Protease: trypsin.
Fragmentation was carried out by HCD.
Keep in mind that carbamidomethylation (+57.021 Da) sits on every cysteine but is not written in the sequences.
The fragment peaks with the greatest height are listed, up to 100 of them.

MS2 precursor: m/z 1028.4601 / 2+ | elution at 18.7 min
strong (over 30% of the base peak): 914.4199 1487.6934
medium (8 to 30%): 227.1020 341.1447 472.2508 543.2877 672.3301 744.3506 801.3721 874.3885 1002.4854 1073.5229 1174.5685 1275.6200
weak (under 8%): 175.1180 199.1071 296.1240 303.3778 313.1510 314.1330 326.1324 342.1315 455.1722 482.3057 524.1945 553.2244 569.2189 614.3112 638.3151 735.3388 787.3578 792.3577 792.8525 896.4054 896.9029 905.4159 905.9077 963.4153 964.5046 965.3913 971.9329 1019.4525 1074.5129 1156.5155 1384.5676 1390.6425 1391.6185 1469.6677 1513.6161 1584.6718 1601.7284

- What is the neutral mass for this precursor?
  Take the m/z, subtract 1.00728, multiply what remains by 2, and you get 2054.906 Da.

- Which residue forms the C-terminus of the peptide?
  R, that is, arginine.

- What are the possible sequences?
  [Acetyl]-ADPENPDTTAKSDEAPAER
Confidence in the match: almost certain, 99%

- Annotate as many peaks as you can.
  {"y1": 175.1180, "int PE-CO": 199.1071, "int PE": 227.1020, "int PDT-H2O": 296.1240, "int PDT": 314.1330, "b3": 326.1324, "int PEN": 341.1447, "int DPE": 342.1315, "b4": 455.1722, "y4": 472.2508, "y5": 543.2877, "int PENPD": 553.2244, "b5": 569.2189, "int PDTTAK": 614.3112, "y12++": 638.3151, "y6": 672.3301, "y14-H2O++": 735.3388, "y14++": 744.3506, "y7": 787.3578, "y15++": 801.3721, "y8": 874.3885, "y17-H2O++": 905.4159, "y17-NH3++": 905.9077, "y17++": 914.4199, "y18-NH3++": 963.4153, "b9-H2O": 965.3913, "y18++": 971.9329, "y9": 1002.4854, "precursor-H2O++": 1019.4525, "y10": 1073.5229, "y11": 1174.5685, "y12": 1275.6200, "y13": 1390.6425, "y14": 1487.6934, "b14": 1513.6161, "b15": 1584.6718, "y15": 1601.7284}

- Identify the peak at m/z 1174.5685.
  You are looking at y11 at m/z 1174.5685, which corresponds to the last 11 residues (TAKSDEAPAER), charge 1+.

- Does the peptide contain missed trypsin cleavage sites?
  n = 1; after K11.